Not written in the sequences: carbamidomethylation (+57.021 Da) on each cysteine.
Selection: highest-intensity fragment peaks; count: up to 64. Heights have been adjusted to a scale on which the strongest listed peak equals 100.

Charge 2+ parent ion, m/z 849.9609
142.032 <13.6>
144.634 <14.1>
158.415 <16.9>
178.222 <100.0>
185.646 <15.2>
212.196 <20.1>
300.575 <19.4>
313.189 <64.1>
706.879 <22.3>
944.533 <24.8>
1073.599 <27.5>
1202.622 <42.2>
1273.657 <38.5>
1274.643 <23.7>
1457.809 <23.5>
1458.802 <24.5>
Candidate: IQALAEETAQNLK[GG]R, 90%
Molecular formula: C71H123N23O25
Mass error: +0.7 ppm
Intensity explained: 35%
Backbone bonds with an ion: 4 of 13
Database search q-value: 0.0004
Neutral mass: 1697.907 Da
Marked peaks:
142.032 <13.6> (unassigned)
144.634 <14.1> (unassigned)
158.415 <16.9> (unassigned)
178.222 <100.0> (unassigned)
185.646 <15.2> (unassigned)
212.196 <20.1> (unassigned)
300.575 <19.4> (unassigned)
313.189 <64.1> (b3)
706.879 <22.3> (unassigned)
944.533 <24.8> (y7)
1073.599 <27.5> (unassigned)
1202.622 <42.2> (y9)
1273.657 <38.5> (y10)
1274.643 <23.7> (unassigned)
1457.809 <23.5> (unassigned)
1458.802 <24.5> (unassigned)

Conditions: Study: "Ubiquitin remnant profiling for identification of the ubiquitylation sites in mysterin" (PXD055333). Taxon: Homo sapiens. Recorded for this sample: strain: HEK293T; material: cells; genotype: mysterin RING finger mutant (H4014N) overexpression; extract: K-ε-GG ubiquitin remnant peptide enrichment. The enzyme used for digestion was trypsin. Spectra from Orbitrap Fusion Lumos, fragmentation method HCD.